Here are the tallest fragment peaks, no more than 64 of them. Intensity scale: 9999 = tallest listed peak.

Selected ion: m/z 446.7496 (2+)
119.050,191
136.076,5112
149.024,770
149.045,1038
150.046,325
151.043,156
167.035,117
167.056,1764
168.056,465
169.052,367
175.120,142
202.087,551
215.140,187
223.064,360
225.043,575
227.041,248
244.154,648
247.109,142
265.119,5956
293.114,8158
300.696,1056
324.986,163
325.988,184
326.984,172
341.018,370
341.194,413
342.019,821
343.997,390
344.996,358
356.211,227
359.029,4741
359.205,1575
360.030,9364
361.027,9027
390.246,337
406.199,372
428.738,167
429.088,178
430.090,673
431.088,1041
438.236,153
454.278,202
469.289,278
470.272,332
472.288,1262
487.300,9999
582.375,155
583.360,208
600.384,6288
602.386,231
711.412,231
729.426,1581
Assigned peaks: 390.246 = y3+, 487.300 = y4+, 244.154 = y4++, 600.384 = y5+, 300.696 = y5++, 729.426 = y6+, 293.114 = b2+, 406.199 = b3+, 469.289 = y4-H2O+, 470.272 = y4-NH3+, 582.375 = y5-H2O+, 583.360 = y5-NH3+, 711.412 = y6-H2O+, 356.211 = y6-H2O++, 265.119 = a2+, 438.236 = p-NH3++, 341.194 = PSR internal, 454.278 = LPSR internal, 136.076 = imm Y
Candidate: YELPSRK
P(correct): 0.95
Elemental formula: C40H65N11O12 | Precursor error: +3.6 ppm | Intensity explained: 52% | Cleavages seen: 4 of 6 | Source protein: E3 SUMO-protein ligase ZBED1 (ZBED1, O96006) | Protein's organism: Homo sapiens | Neutral mass: 891.485 Da

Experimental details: The sample was obtained from Homo sapiens. The peptides come from proteins digested with trypsin. Fragmentation used: HCD.